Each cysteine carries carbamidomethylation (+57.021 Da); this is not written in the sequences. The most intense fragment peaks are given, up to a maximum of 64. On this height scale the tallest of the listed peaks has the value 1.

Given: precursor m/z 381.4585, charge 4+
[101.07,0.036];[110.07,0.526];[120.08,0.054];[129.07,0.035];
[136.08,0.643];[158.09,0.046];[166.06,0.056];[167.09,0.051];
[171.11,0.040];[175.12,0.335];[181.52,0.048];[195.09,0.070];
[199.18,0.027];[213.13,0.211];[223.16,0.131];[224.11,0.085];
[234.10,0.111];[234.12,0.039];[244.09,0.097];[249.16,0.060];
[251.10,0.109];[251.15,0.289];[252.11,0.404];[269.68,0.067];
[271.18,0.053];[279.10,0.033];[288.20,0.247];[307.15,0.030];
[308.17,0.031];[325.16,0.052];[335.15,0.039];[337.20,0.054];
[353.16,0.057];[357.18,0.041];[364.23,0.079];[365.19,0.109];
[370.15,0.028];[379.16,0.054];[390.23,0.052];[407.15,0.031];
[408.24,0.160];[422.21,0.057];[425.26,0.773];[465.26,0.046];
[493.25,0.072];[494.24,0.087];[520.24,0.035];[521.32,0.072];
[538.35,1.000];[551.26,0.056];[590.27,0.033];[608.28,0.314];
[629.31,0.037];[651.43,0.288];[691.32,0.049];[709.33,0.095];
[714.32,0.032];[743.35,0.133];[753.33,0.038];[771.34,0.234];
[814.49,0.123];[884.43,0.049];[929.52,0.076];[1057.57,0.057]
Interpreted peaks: [(101.07, "int(GA-CO)"), (110.07, "imm(H)"), (129.07, "int(GA)"), (136.08, "imm(Y)"), (158.09, "y1-NH3"), (167.09, "int(GH-CO)"), (171.11, "int(LG)"), (175.12, "y1"), (195.09, "int(GH)"), (213.13, "y3 2+"), (223.16, "int(HL-CO)"), (244.09, "int(GAD)"), (251.10, "int(DY-CO)"), (251.15, "int(HL)"), (252.11, "int(GGH)"), (269.68, "y4 2+"), (271.18, "y2-NH3"), (279.10, "int(DY)"), (288.20, "y2"), (308.17, "int(GHL)"), (325.16, "a4"), (335.15, "b4-H2O"), (353.16, "b4"), (357.18, "int(LGAD)"), (364.23, "int(IIH)"), (365.19, "int(GGHL)"), (407.15, "int(GADY)"), (408.24, "y3-NH3"), (425.26, "y3"), (465.26, "y7 2+"), (521.32, "y4-NH3"), (538.35, "y4"), (651.43, "y5"), (691.32, "b8-H2O"), (709.33, "b8"), (814.49, "y6"), (929.52, "y7"), (1057.57, "y9")]
Proposed sequence: TGGHLGADYIIHLR - 0.99
Modified residues: none | Molecular formula: C68H107N21O19 | Calculated monoisotopic mass: 1521.8052 Da | Precursor mass error: -0.2 ppm | Matched intensity: 78% | Backbone bonds with an ion: 9 of 13 | Measured neutral mass: 1521.805 Da | Residues the ladder does not order: T1-H4, G6-A7

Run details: The biological material was derived from Toxoplasma gondii ME49. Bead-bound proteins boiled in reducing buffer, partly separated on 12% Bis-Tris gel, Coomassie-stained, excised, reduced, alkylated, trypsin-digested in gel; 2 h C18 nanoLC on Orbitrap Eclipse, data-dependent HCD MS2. Experimental condition: strain: ME49; extract: in-gel tryptic digest. Peptides were produced with trypsin as the protease. MS used: Orbitrap Eclipse.